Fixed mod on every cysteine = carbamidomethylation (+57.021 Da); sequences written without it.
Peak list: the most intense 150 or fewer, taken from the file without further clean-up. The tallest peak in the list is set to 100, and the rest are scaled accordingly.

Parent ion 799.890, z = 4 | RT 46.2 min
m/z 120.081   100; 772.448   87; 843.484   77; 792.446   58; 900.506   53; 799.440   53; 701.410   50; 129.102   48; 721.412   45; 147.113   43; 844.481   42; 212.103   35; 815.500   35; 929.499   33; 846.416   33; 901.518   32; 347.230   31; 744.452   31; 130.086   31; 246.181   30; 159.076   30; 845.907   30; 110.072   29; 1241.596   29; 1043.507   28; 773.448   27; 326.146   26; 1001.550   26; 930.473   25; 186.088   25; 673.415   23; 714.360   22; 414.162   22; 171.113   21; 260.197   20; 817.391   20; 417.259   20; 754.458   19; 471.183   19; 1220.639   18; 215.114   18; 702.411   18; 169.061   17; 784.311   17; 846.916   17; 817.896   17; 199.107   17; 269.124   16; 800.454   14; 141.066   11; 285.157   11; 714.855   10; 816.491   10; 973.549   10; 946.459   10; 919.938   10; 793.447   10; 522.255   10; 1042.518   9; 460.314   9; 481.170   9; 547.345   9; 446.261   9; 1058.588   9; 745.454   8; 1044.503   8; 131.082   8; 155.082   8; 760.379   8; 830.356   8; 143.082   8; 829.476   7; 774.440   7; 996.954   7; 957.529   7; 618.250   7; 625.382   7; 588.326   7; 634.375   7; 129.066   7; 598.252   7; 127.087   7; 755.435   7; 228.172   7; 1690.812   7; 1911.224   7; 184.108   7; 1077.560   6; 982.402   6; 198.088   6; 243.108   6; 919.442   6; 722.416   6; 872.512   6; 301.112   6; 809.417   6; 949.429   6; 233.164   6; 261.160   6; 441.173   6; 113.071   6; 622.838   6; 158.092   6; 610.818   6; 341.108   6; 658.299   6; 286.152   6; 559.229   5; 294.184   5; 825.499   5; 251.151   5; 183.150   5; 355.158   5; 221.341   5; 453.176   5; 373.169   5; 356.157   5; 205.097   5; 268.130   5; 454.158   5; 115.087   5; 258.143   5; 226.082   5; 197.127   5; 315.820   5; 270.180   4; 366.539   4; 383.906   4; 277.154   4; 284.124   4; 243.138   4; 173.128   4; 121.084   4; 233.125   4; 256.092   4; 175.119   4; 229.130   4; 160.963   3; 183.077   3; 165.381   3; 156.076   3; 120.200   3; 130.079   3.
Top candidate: FLRNGLAAGTGQGDFGPNSDGSFHASSSLTVK as its M+1 isotope
Confidence: 75%
Close rivals: FLRNGLAAGTGQ[+0.9840]GDFGPNSDGSFHASSSLTVK [15%]
Deamidation and a 13C precursor both add about 1 Da.
Protein match: IgG receptor FcRn large subunit p51 (FCGRT, P55899)
Residues: 235-266
Species: Homo sapiens
Neutral mass: 3195.531 Da (M+1 peak)
Matched peaks (top candidate): [(110.072, "Imm-H"), (115.087, "internal AA-CO"), (120.081, "Imm-F"), (121.084, "Imm-F 13C"), (127.087, "internal GP-CO"), (129.066, "internal AG"), (129.102, "y1-H2O"), (130.086, "y1-NH3"), (131.082, "internal GT-CO"), (141.066, "internal GT-H2O"), (143.082, "internal AA"), (147.113, "y1"), (155.082, "internal GP"), (158.092, "internal GQ-CO"), (159.076, "internal GT"), (171.113, "internal GL"), (184.108, "internal PN-CO"), (186.088, "internal GQ"), (205.097, "internal FG"), (212.103, "internal PN"), (228.172, "y2-H2O"), (233.164, "a2"), (243.108, "internal GQG"), (246.181, "y2"), (261.160, "b2"), (269.124, "internal GPN"), (285.157, "internal NGL"), (286.152, "b5-NH3²⁺"), (301.112, "internal QGD"), (347.230, "y3"), (356.157, "internal GPNS"), (414.162, "internal PNSD"), (417.259, "b3"), (460.314, "y4"), (471.183, "internal PNSDG"), (547.345, "y5"), (588.326, "b5"), (610.818, "y12²⁺"), (634.375, "y6"), (673.415, "a6"), (701.410, "b6"), (702.411, "b6 13C"), (721.412, "y7"), (722.416, "y7 13C"), (744.452, "a7"), (745.454, "a7 13C"), (772.448, "b7"), (773.448, "b7 13C"), (774.440, "y8-H2O"), (792.446, "y8"), (793.447, "y8 13C"), (817.391, "y16²⁺"), (817.896, "y16²⁺ 13C"), (843.484, "b8"), (844.481, "b8 13C"), (845.907, "y17²⁺"), (846.416, "y17²⁺ 13C"), (846.916, "y17²⁺ 13C2"), (872.512, "a9"), (900.506, "b9"), (919.442, "y18²⁺"), (919.938, "y18²⁺ 13C"), (929.499, "y9"), (996.954, "y20-NH3²⁺"), (1001.550, "b10"), (1220.639, "y12"), (1690.812, "y17")]

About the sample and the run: Species of origin: Homo sapiens. Digestion enzyme: trypsin. Fragmentation mode: HCD.